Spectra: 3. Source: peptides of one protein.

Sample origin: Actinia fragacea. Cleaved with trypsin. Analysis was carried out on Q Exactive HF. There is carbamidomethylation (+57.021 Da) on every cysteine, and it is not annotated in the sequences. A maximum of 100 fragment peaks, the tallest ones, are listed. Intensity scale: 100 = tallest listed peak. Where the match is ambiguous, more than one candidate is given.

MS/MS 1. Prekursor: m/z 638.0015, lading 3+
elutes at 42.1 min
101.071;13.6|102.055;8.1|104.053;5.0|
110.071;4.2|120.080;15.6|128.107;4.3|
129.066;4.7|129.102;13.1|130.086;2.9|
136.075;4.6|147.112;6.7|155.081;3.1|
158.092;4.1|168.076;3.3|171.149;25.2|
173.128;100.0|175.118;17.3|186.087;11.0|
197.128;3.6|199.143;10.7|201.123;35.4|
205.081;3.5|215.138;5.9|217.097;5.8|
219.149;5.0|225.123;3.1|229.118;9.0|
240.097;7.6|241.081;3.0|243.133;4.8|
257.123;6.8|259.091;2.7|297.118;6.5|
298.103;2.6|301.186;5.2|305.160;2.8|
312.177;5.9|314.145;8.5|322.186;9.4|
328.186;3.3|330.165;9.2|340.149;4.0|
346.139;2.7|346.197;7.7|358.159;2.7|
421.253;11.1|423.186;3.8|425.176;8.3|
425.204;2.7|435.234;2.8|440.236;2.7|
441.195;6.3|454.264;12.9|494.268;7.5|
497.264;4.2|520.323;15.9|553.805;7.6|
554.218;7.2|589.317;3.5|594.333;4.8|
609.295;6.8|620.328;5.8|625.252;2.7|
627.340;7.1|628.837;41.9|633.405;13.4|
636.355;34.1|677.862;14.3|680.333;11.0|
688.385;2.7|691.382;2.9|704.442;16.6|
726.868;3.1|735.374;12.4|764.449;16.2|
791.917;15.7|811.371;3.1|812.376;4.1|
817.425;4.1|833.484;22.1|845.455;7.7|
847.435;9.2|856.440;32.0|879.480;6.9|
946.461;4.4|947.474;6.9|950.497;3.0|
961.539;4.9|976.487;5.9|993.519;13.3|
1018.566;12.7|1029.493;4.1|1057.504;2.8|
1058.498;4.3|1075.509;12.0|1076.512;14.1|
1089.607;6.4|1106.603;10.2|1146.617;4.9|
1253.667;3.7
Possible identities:
- TVELDTFLNDKPVQHR [firm]
Fragment matches: 175.118 -> y_1; 312.177 -> y_2; 440.236 -> y_3; 636.355 -> y_5; 764.449 -> y_6; 879.480 -> y_7; 993.519 -> y_8; 497.264 -> y_8 2+; 1106.603 -> y_9; 553.805 -> y_9 2+; 1253.667 -> y_10; 627.340 -> y_10 2+; 677.862 -> y_11 2+; 735.374 -> y_12 2+; 791.917 -> y_13 2+; 856.440 -> y_14 2+; 201.123 -> b_2; 330.165 -> b_3; 158.092 -> y_1-NH3; 976.487 -> y_8-NH3; 726.868 -> y_12-NH3 2+; 847.435 -> y_14-H2O 2+; 173.128 -> a_2; 197.128 -> internal PV; 215.138 -> internal EL-CO; 225.123 -> internal EL-H2O; 229.118 -> internal VE; 243.133 -> internal EL; 340.149 -> internal ELD-H2O; 358.159 -> internal ELD; 101.071 -> imm. Q; 102.055 -> imm. E; 110.071 -> imm. H; 120.080 -> imm. F

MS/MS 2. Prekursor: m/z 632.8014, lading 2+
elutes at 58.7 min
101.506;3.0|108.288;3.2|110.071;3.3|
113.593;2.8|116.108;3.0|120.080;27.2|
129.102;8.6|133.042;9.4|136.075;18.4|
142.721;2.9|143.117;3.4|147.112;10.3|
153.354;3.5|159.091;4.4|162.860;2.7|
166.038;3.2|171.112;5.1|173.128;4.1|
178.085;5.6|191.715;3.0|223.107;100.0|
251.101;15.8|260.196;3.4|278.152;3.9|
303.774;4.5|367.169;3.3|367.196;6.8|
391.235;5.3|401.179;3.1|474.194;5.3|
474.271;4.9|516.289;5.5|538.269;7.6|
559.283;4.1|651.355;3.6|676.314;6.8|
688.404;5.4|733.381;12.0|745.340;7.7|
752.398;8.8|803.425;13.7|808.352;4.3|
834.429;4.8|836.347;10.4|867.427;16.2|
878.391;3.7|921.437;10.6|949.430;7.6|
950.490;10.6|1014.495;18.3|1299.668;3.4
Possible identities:
- SYFDTIM[Oxidation]IMK [firm]
Fragment matches: 147.112 -> y_1; 278.152 -> y_2; 391.235 -> y_3; 538.269 -> y_4; 651.355 -> y_5; 752.398 -> y_6; 867.427 -> y_7; 1014.495 -> y_8; 251.101 -> b_2; 129.102 -> y_1-H2O; 474.271 -> y_4-CH4SO; 688.404 -> y_6-CH4SO; 803.425 -> y_7-CH4SO; 950.490 -> y_8-CH4SO; 223.107 -> a_2; 120.080 -> imm. F; 136.075 -> imm. Y

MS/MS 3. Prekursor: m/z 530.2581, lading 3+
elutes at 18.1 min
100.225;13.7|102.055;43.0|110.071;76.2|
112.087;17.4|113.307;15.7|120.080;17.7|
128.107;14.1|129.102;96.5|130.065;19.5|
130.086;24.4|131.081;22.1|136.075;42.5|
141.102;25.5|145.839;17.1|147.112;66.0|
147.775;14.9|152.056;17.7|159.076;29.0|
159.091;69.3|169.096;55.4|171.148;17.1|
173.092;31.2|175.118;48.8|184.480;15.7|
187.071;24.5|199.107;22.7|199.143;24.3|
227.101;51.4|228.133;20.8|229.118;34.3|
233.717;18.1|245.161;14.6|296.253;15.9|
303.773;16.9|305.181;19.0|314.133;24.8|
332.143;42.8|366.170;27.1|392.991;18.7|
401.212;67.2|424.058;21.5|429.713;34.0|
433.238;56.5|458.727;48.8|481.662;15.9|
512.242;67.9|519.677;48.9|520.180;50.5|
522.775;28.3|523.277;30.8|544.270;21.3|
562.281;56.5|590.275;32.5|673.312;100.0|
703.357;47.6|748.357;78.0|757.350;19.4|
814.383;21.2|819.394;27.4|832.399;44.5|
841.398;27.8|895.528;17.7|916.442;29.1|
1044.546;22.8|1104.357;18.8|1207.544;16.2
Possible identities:
- KASAEGEPAWEGAGTK [firm]
Fragment matches: 147.112 -> y_1; 305.181 -> y_3; 433.238 -> y_5; 562.281 -> y_6; 748.357 -> y_7; 819.394 -> y_8; 916.442 -> y_9; 458.727 -> y_9 2+; 544.270 -> b_6; 673.312 -> b_7; 841.398 -> b_9; 129.102 -> y_1-H2O; 130.086 -> y_1-NH3; 366.170 -> y_7-NH3 2+; 102.055 -> imm. E; 159.091 -> imm. W

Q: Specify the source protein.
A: Gelsolin-like protein 1 isoform X1 (LOC116300252, A0A6P8IE70, Actinia tenebrosa).

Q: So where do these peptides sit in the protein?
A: KASAEGEPAWEGAGTK (30-45), TVELDTFLNDKPVQHR (114-129), SYFDTIMIMK (141-150).

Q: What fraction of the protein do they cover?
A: The covered part amounts to 42 of 369 residues (11%).